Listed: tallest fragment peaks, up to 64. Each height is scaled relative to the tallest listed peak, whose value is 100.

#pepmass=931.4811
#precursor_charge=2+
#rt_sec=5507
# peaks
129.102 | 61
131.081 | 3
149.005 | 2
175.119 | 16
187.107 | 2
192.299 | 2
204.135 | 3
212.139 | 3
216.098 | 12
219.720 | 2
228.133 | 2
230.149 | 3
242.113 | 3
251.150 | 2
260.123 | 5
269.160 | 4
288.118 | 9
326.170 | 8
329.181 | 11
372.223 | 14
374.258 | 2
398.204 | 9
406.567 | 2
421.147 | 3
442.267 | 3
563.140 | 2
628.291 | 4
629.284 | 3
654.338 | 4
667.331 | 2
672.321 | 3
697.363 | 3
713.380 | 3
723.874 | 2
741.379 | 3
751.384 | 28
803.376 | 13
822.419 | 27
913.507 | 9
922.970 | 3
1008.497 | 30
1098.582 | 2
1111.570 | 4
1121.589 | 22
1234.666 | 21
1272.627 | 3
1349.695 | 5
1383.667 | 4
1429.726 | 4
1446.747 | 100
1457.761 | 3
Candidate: (+42.01)-SGTKPDILWAPHQVDR 99%
Modifications: acetylation on the N-terminus; Error: -0.3 ppm; Backbone bonds with an ion: 10 of 15; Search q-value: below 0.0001; Protein: GATOR2 complex protein MIOS (Mios, Q8VE19); Residues: 2-17; Organism: Mus musculus; Neutral mass: 1860.948 Da; Residues the ladder does not order: S1-T3, H12-D15
Assignments: {"y1": 175.119, "int TK-H2O": 212.139, "int QV": 228.133, "int TK": 230.149, "a3": 260.123, "b3": 288.118, "int PDI": 326.170, "b4-H2O": 398.204, "b6": 628.291, "y5": 654.338, "a7": 713.380, "y12(2+)": 723.874, "b7": 741.379, "y6": 751.384, "y7": 822.419, "precursor-NH3(2+)": 922.970, "y8": 1008.497, "b10": 1111.570, "y9": 1121.589, "y10": 1234.666, "y11": 1349.695, "y12-NH3": 1429.726, "y12": 1446.747}

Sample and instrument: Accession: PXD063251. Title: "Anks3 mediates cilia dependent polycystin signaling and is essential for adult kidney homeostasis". The sample was prepared from Mus musculus. The sample: strain: Pkd1 flox/flox; Pax8rtTA; TetOCre; material: primary kidney cell culture; extract: anti-Anks3 immunoprecipitate, 75 kDa gel band. Protein digestion was performed with trypsin. Analysis was carried out on Q Exactive Plus.